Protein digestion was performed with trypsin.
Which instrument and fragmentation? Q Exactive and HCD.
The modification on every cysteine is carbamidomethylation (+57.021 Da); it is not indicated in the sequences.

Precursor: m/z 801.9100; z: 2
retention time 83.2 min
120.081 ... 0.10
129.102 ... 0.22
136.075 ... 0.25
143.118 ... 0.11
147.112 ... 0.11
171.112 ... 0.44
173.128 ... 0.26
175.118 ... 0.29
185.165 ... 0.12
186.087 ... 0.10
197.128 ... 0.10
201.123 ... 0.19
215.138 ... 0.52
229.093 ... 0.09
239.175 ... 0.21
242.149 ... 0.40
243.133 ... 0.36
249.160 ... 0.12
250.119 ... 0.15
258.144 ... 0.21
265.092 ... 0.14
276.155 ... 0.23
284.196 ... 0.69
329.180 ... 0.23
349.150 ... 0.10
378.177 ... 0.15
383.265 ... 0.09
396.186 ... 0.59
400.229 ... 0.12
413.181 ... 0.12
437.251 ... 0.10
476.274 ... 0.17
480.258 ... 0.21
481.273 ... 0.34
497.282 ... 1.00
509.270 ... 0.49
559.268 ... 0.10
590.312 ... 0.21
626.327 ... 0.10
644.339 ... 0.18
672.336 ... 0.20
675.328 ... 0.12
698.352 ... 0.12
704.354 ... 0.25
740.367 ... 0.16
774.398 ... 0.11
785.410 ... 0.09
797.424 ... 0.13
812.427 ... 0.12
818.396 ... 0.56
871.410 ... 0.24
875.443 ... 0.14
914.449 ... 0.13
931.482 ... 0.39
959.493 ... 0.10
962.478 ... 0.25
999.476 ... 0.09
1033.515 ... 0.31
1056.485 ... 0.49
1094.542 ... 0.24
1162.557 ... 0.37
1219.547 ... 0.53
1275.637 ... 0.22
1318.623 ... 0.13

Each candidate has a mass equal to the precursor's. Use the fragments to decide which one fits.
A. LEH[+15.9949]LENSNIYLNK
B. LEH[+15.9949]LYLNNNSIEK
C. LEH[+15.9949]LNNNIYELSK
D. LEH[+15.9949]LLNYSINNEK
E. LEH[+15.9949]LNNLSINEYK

Option: B; peptide: LEH[+15.9949]LYLNNNSIEK. Matched b and y ions: 5 for A, 13 for B, 6 for C, 7 for D and 5 for E.

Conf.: very likely
Fragment assignments: 147.112 = y1 +K, 276.155 = y2 +E, 476.274 = y4 +SI, 590.312 = y5 +N, 704.354 = y6 +N, 818.396 = y7 +N, 931.482 = y8 +L, 1094.542 = y9 +Y, 243.133 = b2 +LE, 396.186 = b3 +H[+15.9949], 509.270 = b4 +L, 672.336 = b5 +Y, 785.410 = b6 +L, 129.102 = y1-18, 258.144 = y2-18, 914.449 = y8-17, 378.177 = b3-18, 215.138 = a2, 481.273 = a4, 644.339 = a5, 136.075 = Imm-Y